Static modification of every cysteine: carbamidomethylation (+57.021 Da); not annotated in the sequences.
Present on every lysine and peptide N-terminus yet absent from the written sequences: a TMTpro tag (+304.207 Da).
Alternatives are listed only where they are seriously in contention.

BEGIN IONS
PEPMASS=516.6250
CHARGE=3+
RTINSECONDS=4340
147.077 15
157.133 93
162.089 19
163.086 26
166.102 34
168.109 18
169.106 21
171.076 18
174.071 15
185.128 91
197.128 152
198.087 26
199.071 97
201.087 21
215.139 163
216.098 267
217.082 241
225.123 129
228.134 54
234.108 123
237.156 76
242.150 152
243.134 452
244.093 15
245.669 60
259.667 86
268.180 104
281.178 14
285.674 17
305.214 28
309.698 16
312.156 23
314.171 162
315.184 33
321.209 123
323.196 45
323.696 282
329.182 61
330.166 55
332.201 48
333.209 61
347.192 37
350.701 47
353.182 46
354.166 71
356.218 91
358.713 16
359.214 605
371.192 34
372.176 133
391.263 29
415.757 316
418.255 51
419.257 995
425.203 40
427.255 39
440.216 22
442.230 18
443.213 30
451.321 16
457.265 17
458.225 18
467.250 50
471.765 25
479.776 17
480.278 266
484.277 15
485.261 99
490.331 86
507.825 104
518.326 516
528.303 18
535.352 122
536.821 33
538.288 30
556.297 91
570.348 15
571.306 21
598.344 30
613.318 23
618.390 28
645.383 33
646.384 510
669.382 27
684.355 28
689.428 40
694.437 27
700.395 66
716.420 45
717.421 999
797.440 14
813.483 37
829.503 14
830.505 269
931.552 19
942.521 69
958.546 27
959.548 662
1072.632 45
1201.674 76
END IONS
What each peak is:
int AL-CO 157.133
int AL 185.128
int LE-CO 215.139
y2-H2O 216.098
y2-NH3 217.082
int LE-H2O 225.123
int VQ 228.134
y2 234.108
int LQ 242.150
int LE 243.134
cleaved tag 305.214
int ALE 314.171
y3-H2O 329.182
y3-NH3 330.166
y3 347.192
int ELQ-H2O 353.182
int EIE-H2O 354.166
int LEI 356.218
int ELQ 371.192
int EIE 372.176
a1 391.263
b1 419.257
int ALEI 427.255
int QALE 442.230
y4-H2O 458.225
int IELQ 484.277
int LEIE 485.261
a2 490.331
b2 518.326
y5-H2O 571.306
a3 618.390
b3 646.384
a4 689.428
b4-NH3 700.395
b4 717.421
b5-NH3 813.483
b5 830.505
a6 931.552
b6-NH3 942.521
b6 959.548
b7 1072.632
b8 1201.674
Rank 1: NVQALEIELQS (99%)
Share of listed intensity explained: 66%
Bonds covered: 9 of 10
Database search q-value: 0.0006
Protein match: Keratin, type I cytoskeletal 10 (KRT10, P13645)
Location: 371-381

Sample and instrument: Biological source: Mus musculus. The sample: extract: streptavidin-enriched biotinylated proteins; fraction: fraction 3. For digestion, trypsin was used. The experiment used HCD for fragmentation.